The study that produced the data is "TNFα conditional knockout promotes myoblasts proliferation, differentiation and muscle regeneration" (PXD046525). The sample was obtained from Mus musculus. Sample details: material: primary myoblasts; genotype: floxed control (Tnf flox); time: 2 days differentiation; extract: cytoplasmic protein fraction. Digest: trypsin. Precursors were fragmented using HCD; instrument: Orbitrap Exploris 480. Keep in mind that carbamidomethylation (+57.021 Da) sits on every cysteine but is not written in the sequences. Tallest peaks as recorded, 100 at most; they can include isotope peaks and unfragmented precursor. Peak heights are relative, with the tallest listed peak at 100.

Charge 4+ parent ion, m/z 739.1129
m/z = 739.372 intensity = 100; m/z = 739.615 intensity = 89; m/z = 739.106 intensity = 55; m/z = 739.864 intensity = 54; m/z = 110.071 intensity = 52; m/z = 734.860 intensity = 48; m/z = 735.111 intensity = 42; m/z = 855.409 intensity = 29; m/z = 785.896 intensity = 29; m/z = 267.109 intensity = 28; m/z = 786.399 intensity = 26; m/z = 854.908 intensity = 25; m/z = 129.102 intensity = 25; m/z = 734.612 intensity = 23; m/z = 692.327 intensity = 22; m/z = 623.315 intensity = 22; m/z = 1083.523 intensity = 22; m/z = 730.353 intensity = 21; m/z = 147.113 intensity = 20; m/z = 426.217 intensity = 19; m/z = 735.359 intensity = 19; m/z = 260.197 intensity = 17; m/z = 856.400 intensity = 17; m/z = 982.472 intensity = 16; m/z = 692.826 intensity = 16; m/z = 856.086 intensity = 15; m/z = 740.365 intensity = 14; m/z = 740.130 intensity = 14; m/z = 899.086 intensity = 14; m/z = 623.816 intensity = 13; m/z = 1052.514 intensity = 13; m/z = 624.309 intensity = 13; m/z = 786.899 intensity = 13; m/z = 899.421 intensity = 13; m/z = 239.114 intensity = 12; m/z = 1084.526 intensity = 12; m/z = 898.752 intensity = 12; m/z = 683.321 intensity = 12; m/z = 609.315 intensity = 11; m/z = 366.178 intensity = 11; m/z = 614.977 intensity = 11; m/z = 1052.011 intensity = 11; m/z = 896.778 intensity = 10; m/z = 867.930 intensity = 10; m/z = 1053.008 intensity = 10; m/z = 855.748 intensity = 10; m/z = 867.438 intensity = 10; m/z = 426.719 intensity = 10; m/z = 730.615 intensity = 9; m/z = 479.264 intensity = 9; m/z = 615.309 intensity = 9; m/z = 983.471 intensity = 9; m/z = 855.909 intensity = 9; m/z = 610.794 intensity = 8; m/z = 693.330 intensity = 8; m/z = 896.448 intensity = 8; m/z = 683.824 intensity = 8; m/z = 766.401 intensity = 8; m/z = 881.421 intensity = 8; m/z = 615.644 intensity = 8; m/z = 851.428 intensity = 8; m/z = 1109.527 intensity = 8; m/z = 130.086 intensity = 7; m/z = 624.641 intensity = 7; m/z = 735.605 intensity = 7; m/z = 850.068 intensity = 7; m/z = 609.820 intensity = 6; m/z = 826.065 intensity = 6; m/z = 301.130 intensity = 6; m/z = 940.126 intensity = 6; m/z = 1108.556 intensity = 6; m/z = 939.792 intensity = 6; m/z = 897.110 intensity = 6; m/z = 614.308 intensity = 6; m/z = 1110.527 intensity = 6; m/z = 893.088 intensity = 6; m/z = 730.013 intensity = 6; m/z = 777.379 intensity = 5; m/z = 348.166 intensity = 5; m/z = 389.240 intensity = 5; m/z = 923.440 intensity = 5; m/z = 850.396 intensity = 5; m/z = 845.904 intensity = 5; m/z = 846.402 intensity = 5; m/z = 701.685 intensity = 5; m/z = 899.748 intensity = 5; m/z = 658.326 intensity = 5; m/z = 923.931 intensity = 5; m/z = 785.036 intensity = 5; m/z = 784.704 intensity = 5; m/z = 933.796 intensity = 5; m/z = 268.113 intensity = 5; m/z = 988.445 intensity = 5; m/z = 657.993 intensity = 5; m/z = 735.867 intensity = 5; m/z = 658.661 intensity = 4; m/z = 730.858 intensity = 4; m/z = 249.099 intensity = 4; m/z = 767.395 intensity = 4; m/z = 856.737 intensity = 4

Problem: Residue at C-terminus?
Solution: Lysine, symbol K.

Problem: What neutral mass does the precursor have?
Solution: The value is 2952.422 Da, the product of (m/z − 1.00728) and 4.

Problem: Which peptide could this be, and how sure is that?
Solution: HEVLKEN[+0.9840]GVTHPIDYHTTDYVDEIK (confidence 99%)

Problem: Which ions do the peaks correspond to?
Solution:
Imm-H	110.071
y1-H2O	129.102
y1-NH3	130.086
y1	147.113
a2	239.114
b2-H2O	249.099
y2	260.197
b2	267.109
b2 isotope	268.113
internal YH	301.130
b3-H2O	348.166
b3	366.178
y3	389.240
b7++	426.217
b7++ isotope	426.719
b4	479.264
y10++	610.794
b11-H2O++	614.308
b11++	623.315
b11++ isotope	623.816
b16+++	624.309
b16+++ isotope	624.641
b17+++	657.993
b17+++ isotope	658.326
b17+++ 2nd isotope	658.661
y11-H2O++	683.321
y11-H2O++ isotope	683.824
y11++	692.327
y11++ isotope	692.826
y11++ 2nd isotope	693.330
b19+++	730.013
prec-H2O++++	734.612
prec-NH3++++	734.860
prec-NH3++++ isotope	735.111
prec-NH3++++ 2nd isotope	735.359
prec-NH3++++ 3rd isotope	735.605
y6	766.401
b14-NH3++	777.379
b14++	785.896
b14++ isotope	786.399
b14++ 2nd isotope	786.899
y14-H2O++	845.904
y14-H2O++ isotope	846.402
b7	851.428
y14++	854.908
y14++ isotope	855.409
y14++ 2nd isotope	855.909
b15++	867.438
y7	881.421
y23+++	896.448
y23+++ isotope	896.778
y23+++ 2nd isotope	897.110
b23+++	898.752
b23+++ isotope	899.086
b23+++ 2nd isotope	899.421
b23+++ 3rd isotope	899.748
y15++	923.440
y8	982.472
y8 isotope	983.471
y18++	1052.011
y18++ isotope	1052.514
y18++ 2nd isotope	1053.008
y9	1083.523
y9 isotope	1084.526
b10	1108.556
y19++	1109.527

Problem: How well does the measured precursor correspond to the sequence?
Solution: Against the calculated m/z of 739.1108, the error is +2.8 ppm.

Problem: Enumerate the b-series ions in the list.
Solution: b2, b3, b4, b7, b10, b11, b14, b15, b16, b17, b19 and b23.

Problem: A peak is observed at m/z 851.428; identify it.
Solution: m/z 851.428 is due to b7, that is, the first 7 residues (HEVLKEN), charge 1+.